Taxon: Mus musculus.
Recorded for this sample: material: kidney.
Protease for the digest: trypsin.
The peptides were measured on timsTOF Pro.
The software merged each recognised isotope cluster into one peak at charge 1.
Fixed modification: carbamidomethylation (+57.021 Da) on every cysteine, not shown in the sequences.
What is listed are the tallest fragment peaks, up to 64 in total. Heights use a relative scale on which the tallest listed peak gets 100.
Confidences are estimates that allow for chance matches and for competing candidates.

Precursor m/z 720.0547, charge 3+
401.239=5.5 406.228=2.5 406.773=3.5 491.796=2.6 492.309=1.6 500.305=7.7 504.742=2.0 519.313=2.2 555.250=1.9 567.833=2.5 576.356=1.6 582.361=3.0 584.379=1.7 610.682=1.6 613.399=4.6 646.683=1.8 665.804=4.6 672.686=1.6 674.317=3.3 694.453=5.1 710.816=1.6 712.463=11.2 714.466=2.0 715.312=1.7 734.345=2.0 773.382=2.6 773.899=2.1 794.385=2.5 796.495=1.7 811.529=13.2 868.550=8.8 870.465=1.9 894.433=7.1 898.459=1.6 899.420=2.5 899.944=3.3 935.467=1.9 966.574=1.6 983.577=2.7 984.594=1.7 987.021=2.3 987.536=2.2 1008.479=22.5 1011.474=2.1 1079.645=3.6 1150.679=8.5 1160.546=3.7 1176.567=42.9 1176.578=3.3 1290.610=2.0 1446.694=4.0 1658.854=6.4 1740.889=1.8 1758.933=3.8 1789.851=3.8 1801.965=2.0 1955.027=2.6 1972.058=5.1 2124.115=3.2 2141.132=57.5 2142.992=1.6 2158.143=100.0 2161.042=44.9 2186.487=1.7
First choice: SVK(hib)VIVVGNPANTNCLTASK (prob. 85%); or other (prob. 15%)
Elemental formula: C92H160N26O31S; Intensity explained: 61%; Bonds covered: 13 of 19; Protein's organism: Mus musculus; Measured neutral mass: 2157.142 Da
What each peak is:
401.239=5.5(b3) 406.228=2.5(y4) 406.773=3.5(?) 491.796=2.6(b9++) 492.309=1.6(?) 500.305=7.7(b4) 504.742=2.0(y9++) 519.313=2.2(y5) 555.250=1.9(?) 567.833=2.5(?) 576.356=1.6(?) 582.361=3.0(?) 584.379=1.7(?) 610.682=1.6(?) 613.399=4.6(b5) 646.683=1.8(?) 665.804=4.6(y13-NH3++) 672.686=1.6(?) 674.317=3.3(y13++) 694.453=5.1(b6-H2O) 710.816=1.6(?) 712.463=11.2(b6) 714.466=2.0(?) 715.312=1.7(?) 734.345=2.0(?) 773.382=2.6(y15++) 773.899=2.1(?) 794.385=2.5(?) 796.495=1.7(?) 811.529=13.2(b7) 868.550=8.8(b8) 870.465=1.9(y17-H2O++) 894.433=7.1(y8) 898.459=1.6(?) 899.420=2.5(?) 899.944=3.3(?) 935.467=1.9(?) 966.574=1.6(?) 983.577=2.7(?) 984.594=1.7(?) 987.021=2.3(?) 987.536=2.2(?) 1008.479=22.5(y9) 1011.474=2.1(?) 1079.645=3.6(b10) 1150.679=8.5(b11) 1160.546=3.7(?) 1176.567=42.9(y11) 1176.578=3.3(?) 1290.610=2.0(y12) 1446.694=4.0(y14) 1658.854=6.4(y16) 1740.889=1.8(y17-NH3) 1758.933=3.8(?) 1789.851=3.8(?) 1801.965=2.0(?) 1955.027=2.6(y18-NH3) 1972.058=5.1(y18) 2124.115=3.2(?) 2141.132=57.5(?) 2142.992=1.6(?) 2158.143=100.0(parent) 2161.042=44.9(?) 2186.487=1.7(?)